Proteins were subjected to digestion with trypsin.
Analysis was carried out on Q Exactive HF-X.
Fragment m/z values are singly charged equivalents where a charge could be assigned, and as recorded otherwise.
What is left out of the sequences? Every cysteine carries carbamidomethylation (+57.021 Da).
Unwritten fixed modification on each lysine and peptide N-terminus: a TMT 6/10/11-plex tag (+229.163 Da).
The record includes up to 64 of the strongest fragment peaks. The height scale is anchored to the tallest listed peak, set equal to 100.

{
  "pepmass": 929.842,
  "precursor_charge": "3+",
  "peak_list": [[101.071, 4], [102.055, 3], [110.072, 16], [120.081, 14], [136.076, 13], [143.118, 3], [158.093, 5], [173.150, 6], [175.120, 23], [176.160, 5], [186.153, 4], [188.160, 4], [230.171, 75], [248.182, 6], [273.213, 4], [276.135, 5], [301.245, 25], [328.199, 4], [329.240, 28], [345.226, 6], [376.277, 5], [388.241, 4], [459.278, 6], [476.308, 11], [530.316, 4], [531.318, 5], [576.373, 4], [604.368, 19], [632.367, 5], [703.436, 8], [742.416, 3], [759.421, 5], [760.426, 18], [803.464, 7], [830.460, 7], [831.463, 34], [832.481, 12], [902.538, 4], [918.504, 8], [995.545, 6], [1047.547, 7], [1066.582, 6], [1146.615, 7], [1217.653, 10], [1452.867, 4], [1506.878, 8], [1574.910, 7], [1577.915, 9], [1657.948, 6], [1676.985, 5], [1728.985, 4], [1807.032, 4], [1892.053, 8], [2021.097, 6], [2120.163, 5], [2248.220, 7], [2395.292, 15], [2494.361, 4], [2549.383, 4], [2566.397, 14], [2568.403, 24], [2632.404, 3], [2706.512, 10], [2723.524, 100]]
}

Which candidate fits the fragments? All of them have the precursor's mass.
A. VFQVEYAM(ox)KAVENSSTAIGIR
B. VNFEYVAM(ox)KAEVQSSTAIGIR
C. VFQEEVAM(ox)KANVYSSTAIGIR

Best fit: A

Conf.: confident
Matched peaks: immonium Q 101.071, immonium E 102.055, immonium F 120.081, immonium Y 136.076, y1-17 158.093, y1 175.120, whole tag 230.171, a1 301.245, y3-17 328.199, b1 329.240, y3 345.226, b2 476.308, a3 576.373, b3 604.368, b4 703.436, b5 832.481, y9 918.504, b6 995.545, y10 1047.547, b7 1066.582, y11 1146.615, y12 1217.653, b9-64 1506.878, y13 1574.910, b10-64 1577.915, y14-64 1657.948, b11-64 1676.985, y15-64 1728.985, y16-64 1892.053, y17-64 2021.097, y18-64 2120.163, y19-64 2248.220, y20-64 2395.292